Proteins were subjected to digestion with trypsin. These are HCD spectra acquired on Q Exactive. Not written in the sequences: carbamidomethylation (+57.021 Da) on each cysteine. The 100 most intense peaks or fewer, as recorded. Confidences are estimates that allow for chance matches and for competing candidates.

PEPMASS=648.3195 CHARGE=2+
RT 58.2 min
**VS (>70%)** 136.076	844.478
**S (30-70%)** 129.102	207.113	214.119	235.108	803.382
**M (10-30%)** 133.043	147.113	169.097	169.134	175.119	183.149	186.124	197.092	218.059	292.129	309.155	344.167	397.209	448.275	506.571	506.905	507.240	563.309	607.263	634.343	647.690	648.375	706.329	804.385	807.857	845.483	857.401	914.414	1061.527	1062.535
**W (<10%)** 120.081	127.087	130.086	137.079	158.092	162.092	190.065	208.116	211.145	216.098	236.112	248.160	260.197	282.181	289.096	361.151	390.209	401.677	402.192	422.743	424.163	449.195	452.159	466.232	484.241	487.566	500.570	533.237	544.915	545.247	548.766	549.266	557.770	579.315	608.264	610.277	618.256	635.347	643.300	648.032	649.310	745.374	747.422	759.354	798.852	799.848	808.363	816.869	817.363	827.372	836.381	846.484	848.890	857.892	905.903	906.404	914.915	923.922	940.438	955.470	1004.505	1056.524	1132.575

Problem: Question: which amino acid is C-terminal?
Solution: K, that is, lysine.

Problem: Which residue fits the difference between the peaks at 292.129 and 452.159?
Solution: The gap equals 160.030 and corresponds to cysteine (C) with carbamidomethylation, which has a residue mass of 160.031.

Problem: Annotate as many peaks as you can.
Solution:
ion	m/z
imm(Y)	136.08
y8+	844.48
a2+	207.11
b2+	235.11
y1-H2O+	129.10
y8+ 13C	845.48
imm(C(cam))	133.04
internal PLAD	397.21
y10+	1061.53
b3+	292.13
y6+	634.34
y1+	147.11
y4+	448.28
y10+ 13C	1062.54
y5+	563.31
y2+	248.16
y1-NH3+	130.09
internal PLADS	484.24
internal AGC	289.10
y7+	747.42
y8+ 13C2	846.48
imm(Y) 13C	137.08
a2+ 13C	208.12
internal PLA	282.18
y8++	422.74
a4+	424.16
y9+	1004.51
b2+ 13C	236.11
y11+	1132.58
y6+ 13C	635.35
b4+	452.16

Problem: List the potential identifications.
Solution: YAGCPLADSITK (0.99)

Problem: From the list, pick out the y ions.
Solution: y1, y2, y4, y5, y6, y7, y8, y9, y10 and y11.

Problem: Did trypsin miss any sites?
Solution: No site was missed.

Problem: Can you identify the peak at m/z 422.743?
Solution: The peak at m/z 422.743 is assigned to y8++, which represents the last 8 residues (PLADSITK), charge 2+.